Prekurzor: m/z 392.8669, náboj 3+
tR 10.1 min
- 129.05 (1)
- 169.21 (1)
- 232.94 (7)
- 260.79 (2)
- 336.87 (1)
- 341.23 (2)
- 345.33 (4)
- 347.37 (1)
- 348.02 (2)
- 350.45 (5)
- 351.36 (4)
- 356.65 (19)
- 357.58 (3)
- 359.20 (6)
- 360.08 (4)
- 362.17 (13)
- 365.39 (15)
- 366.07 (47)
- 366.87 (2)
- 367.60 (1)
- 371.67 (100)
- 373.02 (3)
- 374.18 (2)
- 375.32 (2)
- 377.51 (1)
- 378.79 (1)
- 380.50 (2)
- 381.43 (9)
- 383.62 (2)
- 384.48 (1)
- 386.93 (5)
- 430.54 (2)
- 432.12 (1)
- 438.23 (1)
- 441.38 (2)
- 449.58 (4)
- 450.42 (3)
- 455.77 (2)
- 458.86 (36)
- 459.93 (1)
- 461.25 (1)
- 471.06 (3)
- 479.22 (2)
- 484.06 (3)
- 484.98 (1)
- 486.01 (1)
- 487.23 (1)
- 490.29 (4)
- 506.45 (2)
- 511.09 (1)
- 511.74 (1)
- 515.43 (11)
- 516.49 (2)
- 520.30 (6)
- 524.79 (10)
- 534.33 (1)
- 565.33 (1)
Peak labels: [(479.22, "y4"), (362.17, "y6^2+ +NE"), (458.86, "y8^2+ +GH"), (515.43, "y9^2+ +L")]
Likeliest peptide: M[Oxidation]LGHNEKFGK
Match probability: 0.99
Error: +2.7 ppm; Matched intensity: 16%; From protein: DNA-directed RNA polymerase subunit beta (rpoB, A0A2T5IJE2); Protein positions: 1-10; Measured neutral mass: 1175.579 Da

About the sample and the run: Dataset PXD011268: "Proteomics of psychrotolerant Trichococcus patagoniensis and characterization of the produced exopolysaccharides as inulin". Species sampled: Trichococcus patagoniensis. The sample: strain: DSM 18806T; material: cells; treatment: growth at 30 °C; extract: French press lysate, in-gel tryptic digest; fraction: gel slice b. Enzyme used for proteolysis: trypsin. Tandem mass spectra were obtained on LTQ Orbitrap by means of CID fragmentation. MS2 resolution: low (0.5 m/z tolerance).